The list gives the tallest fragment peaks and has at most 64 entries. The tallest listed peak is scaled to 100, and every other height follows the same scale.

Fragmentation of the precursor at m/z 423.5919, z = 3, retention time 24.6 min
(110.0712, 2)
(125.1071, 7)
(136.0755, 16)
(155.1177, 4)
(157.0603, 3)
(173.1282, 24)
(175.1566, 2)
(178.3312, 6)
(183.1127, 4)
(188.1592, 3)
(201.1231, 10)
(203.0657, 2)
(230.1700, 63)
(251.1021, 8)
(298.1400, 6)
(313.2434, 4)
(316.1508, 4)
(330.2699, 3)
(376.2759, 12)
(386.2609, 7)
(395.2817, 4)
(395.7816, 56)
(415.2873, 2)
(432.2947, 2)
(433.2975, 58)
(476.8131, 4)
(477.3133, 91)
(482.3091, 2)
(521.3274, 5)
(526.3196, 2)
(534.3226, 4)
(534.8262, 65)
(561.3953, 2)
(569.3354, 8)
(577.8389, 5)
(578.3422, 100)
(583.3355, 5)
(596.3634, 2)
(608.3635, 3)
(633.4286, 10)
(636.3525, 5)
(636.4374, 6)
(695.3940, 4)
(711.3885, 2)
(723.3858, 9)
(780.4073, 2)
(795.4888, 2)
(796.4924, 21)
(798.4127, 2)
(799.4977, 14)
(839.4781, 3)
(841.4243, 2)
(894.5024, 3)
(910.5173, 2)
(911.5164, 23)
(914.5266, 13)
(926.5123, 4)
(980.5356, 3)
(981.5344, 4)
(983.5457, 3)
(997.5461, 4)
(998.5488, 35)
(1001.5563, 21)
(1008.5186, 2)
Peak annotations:
376.28  y1 +K(+229.16)
433.30  y2 +G
395.78  y3^2 +K(+229.16)
477.31  y4^2 +Y
534.83  y5^2 +D
578.34  y6^2 +S
201.12  b2 +LS
316.15  b3 +D
415.29  y2-18
569.34  y6-18^2
183.11  b2-18
298.14  b3-18
173.13  a2
203.07  internal SD
521.33  internal YK(+229.16)
636.35  internal DYK(+229.16)
723.39  internal SDYK(+229.16)
136.08  imm Y
230.17  intact tag
Rank 1: LSDYK(+229.16)GK(+229.16) 99%
Monoisotopic mass: 1267.7542 Da
Error: -0.2 ppm
Explained intensity: 67%
Observed mass: 1267.754 Da
Order taken from the database: none

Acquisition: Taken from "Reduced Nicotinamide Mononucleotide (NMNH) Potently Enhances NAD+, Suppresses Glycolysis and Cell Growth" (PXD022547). Taxonomy: Homo sapiens. The protease here was trypsin. The fragmentation method was HCD, and the measurements were made on Orbitrap Fusion Lumos.